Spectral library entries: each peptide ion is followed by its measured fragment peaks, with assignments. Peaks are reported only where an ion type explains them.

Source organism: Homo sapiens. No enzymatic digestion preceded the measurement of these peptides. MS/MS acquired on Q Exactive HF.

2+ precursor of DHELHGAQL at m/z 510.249
84.045 45 Imm-E-H2O
86.097 66 Imm-L/I
101.071 70 Imm-Q
110.072 100 Imm-H
132.102 13 y1
225.098 20 a2
242.150 40 y2-H2O
243.134 29 y2-NH3
253.093 61 b2
260.160 10 y2
316.643 20 b5(2+)
345.153 22 b6(2+)
380.672 10 b7(2+)
382.135 36 b3
437.213 12 int ELHG
444.700 14 b8(2+)
477.206 11 b4-H2O
495.222 22 b4
632.280 12 b5
760.337 38 b7
Estimated confidence: almost certain

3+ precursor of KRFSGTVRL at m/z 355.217
74.061 21 Imm-T
84.082 87 Imm-K-NH3
86.097 74 Imm-L/I
120.081 57 Imm-F
134.593 11 b2-NH3(2+)
244.663 10 y4(2+)
251.151 8 b4-H2O(2+)
251.642 21 b4-NH3(2+)
268.177 32 b2-NH3
280.154 11 b5-NH3(2+)
288.203 27 y2
387.272 79 y3
390.224 25 y7(2+)
459.767 5 y8-NH3(2+)
470.308 8 y4-H2O
488.321 29 y4
502.279 13 b4-NH3
545.339 51 y5
559.299 34 b5-NH3
632.376 16 y6
915.516 76 b8-NH3
917.529 26 y8-H2O
935.545 100 y8
1063.635 71 parent
Estimated confidence: almost certain